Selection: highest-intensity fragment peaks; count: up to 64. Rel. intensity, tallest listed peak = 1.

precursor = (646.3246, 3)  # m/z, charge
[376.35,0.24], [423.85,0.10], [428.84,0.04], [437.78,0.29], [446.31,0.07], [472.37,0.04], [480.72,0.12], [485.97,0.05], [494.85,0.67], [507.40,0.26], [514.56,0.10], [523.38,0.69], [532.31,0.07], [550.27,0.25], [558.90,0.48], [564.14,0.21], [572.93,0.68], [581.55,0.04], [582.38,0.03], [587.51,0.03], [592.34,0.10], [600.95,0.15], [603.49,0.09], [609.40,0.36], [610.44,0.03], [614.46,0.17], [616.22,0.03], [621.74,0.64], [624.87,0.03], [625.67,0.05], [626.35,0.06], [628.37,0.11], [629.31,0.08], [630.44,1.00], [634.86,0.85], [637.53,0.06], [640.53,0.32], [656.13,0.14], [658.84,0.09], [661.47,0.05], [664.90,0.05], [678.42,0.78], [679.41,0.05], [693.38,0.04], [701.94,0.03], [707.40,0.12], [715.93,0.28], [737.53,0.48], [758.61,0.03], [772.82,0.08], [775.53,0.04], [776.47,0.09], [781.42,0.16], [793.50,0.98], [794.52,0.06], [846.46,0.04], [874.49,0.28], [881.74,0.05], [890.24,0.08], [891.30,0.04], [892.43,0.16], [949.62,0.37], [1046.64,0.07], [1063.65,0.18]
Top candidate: [+229.1629]-SYEQHNGVDGNMK[+229.1629] (confident, 99%)
Modifications: a TMT 6/10/11-plex tag on the N-terminus and a TMT 6/10/11-plex tag on K13
Chemical formula: C76[13C]8H131N21[15N]2O27S
Monoisotopic mass: 1935.9515 Da
Precursor mass error: +0.3 ppm
Cleavages seen: 10 of 12
Source protein: Metastasis-associated protein MTA1 (MTA1, Q13330)
Measured neutral mass: 1935.952 Da
Stretches of unproven order: S1-E3
Peak assignments: 630.44 (b9++); 793.50 (y5+); 678.42 (y4+); 523.38 (b7++); 572.93 (b8++); 494.85 (b6++); 737.53 (b4+); 949.62 (y7+); 609.40 (b3+); 640.53 (precursor-H2O+++); 715.93 (b11++); 874.49 (b5+); 507.40 (y2+); 376.35 (y1+); 1063.65 (y8+); 892.43 (y6+); 781.42 (b12++); 600.95 (y9++); 656.13 (y10-H2O++); 514.56 (b7-H2O++); 658.84 (b10++); 603.49 (y3-H2O+); 776.47 (y5-NH3+); 532.31 (y8++); 1046.64 (y8-NH3+); 794.52 (y5+ M+1); 664.90 (y10++); 661.47 (y4-NH3+); 679.41 (y4+ M+1); 775.53 (y5-H2O+); 610.44 (b3+ M+1)

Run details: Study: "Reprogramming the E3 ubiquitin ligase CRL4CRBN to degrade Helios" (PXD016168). The sample was obtained from Homo sapiens. Experimental condition: run type: fraction series; strain: Jurkat; material: cells; health: T-cell acute lymphoblastic leukemia cell line; time: 4 hours; tmt channels: vehicle (DMSO) x3, ALV1 1 µM, ALV2 1 µM; fraction: 13. Proteins were digested with trypsin. MS2 spectra: CID, acquired on Orbitrap Fusion Lumos. Low-resolution MS/MS; allow 0.5 m/z on fragment masses.